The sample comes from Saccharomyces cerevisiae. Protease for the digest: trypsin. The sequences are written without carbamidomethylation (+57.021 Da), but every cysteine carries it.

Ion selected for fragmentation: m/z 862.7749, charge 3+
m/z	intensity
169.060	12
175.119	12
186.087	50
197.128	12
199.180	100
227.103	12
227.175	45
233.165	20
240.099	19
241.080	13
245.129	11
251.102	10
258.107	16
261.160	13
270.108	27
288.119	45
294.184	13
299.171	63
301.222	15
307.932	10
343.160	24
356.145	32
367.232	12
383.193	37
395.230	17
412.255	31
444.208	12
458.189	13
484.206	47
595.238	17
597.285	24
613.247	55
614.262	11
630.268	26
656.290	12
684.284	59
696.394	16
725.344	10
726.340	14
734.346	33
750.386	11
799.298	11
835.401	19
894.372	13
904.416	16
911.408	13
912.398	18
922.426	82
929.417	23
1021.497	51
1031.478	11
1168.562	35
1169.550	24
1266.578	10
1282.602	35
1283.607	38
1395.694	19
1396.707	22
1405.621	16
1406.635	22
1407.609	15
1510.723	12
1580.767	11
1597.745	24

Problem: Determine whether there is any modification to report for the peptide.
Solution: None to report.

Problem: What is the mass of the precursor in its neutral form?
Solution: Result 2585.303 Da; calc: (m/z − 1.00728) × 3.

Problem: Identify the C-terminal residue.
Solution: Lysine, i.e. K.

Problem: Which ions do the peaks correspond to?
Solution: y2 294.184 | y3 395.230 | y5 597.285 | y6 734.346 | y7 835.401 | y8 922.426 | y9 1021.497 | y10 1168.562 | y11 1282.602 | y12 1395.694 | y13 1510.723 | y14 1597.745 | y18++ 1031.478 | b2 227.175 | b4 412.255 | y8-H2O 904.416 | a2 199.180 | int IGQ 299.171 | int DLN 343.160 | y11 isotope 1283.607 | y12 isotope 1396.707

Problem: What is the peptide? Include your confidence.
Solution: LIGQILTSYSDLNFVSTHSDTFK, high, 99%